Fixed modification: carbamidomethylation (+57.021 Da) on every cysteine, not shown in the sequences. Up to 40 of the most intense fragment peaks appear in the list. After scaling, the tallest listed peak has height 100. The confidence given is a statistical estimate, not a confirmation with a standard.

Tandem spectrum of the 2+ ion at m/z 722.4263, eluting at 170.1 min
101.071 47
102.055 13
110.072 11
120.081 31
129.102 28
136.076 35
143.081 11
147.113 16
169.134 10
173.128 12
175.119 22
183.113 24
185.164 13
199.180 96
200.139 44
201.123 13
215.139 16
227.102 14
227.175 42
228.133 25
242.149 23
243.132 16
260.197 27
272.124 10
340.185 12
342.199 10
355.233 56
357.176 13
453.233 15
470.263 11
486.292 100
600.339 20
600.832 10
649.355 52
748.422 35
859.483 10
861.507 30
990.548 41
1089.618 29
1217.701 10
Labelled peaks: 101.071 (imm(Q)), 102.055 (imm(E)), 129.102 (y1-H2O+), 136.076 (imm(Y)), 147.113 (y1+), 199.180 (a2+), 200.139 (int QV-CO), 215.139 (int EI-CO), 227.102 (int PE), 227.175 (b2+), 228.133 (int QV), 242.149 (int IQ), 243.132 (int EI), 260.197 (y2+), 340.185 (int PEL), 355.233 (b3+), 357.176 (int QVE), 470.263 (int IQVE), 486.292 (y4+), 600.339 (y10-H2O++), 600.832 (y10-NH3++), 649.355 (y5+), 748.422 (y6+), 861.507 (y7+), 990.548 (y8+), 1089.618 (y9+)
Best hit: LIQVEIVYPELK, secure, 99%
PTMs: none; Matched intensity: 81%; Backbone bonds with an ion: 9 of 11; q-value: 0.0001; Neutral mass: 1442.838 Da

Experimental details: The sample: organism: cyanobacterial consortium (Candidatus Phormidium alkaliphilum with heterotrophic bacteria); material: cell pellet; treatment: 13C-bicarbonate (2% 13C); setting: stirred photobioreactor, 16:8 h light:dark. The proteins were cleaved with trypsin. The instrument was Q Exactive, and the fragmentation method was HCD.